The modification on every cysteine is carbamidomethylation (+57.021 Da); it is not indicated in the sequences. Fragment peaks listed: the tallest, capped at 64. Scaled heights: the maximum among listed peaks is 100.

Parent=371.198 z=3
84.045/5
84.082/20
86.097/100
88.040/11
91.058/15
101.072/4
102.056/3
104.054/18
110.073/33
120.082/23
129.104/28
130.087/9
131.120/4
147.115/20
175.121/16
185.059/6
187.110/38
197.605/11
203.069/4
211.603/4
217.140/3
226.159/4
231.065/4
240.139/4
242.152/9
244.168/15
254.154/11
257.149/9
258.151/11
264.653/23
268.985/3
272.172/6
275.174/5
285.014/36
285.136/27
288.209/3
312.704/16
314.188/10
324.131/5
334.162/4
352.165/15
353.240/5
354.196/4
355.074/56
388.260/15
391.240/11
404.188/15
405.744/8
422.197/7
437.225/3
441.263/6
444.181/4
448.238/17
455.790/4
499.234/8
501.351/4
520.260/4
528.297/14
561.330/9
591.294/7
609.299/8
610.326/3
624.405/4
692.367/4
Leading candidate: DDAWPVRPR
Est. probability: 0.70
Fragment annotation: 175.12 (y1); 272.17 (y2); 624.41 (y5); 312.70 (y5 2+); 405.74 (y6 2+); 441.26 (y7 2+); 231.07 (b2); 88.04 (a1); 203.07 (a2)

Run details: Sampled organism(s): Homo sapiens. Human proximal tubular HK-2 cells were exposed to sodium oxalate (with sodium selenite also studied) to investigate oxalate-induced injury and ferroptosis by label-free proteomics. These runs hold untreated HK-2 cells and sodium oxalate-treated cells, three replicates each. Sample conditions: strain: HK-2; material: cells. Peptides were produced with trypsin as the protease. Spectra from Q Exactive, fragmentation method HCD.